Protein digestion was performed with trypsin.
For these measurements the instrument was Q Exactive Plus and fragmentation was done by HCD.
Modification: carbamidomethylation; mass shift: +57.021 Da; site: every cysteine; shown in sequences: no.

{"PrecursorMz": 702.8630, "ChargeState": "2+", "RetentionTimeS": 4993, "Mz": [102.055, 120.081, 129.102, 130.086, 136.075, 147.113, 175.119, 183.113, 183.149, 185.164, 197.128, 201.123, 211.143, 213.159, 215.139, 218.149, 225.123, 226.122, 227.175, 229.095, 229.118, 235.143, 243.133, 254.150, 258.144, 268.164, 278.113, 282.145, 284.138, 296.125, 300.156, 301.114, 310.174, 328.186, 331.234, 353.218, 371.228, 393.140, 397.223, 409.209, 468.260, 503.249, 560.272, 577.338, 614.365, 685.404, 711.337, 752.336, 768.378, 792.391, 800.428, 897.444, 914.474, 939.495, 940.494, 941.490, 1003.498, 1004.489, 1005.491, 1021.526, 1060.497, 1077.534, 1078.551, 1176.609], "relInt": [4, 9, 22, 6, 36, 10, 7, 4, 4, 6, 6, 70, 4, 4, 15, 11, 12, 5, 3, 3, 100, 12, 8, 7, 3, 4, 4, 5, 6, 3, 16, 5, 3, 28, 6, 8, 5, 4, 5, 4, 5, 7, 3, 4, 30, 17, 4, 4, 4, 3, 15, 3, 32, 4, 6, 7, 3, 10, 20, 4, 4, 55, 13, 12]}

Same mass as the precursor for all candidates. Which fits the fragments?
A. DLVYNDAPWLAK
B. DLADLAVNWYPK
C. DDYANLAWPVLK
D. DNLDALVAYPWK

A, namely DLVYNDAPWLAK. Matched b and y ions by option: 11 for A, 4 for B, 1 for C and 1 for D.

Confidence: very strong, 99%
Labelled peaks: 147.113 (y1), 218.149 (y2), 331.234 (y3), 614.365 (y5), 685.404 (y6), 800.428 (y7), 914.474 (y8), 1077.534 (y9), 1176.609 (y10), 229.118 (b2), 328.186 (b3), 129.102 (y1-H2O), 130.086 (y1-NH3), 897.444 (y8-NH3), 310.174 (b3-H2O), 201.123 (a2), 185.164 (internal-LV-CO), 213.159 (internal-LV), 278.113 (internal-YN), 284.138 (internal-PW), 301.114 (internal-NDA), 393.140 (internal-YND), 397.223 (internal-PWL), 468.260 (internal-APWL), 136.075 (imm. Y)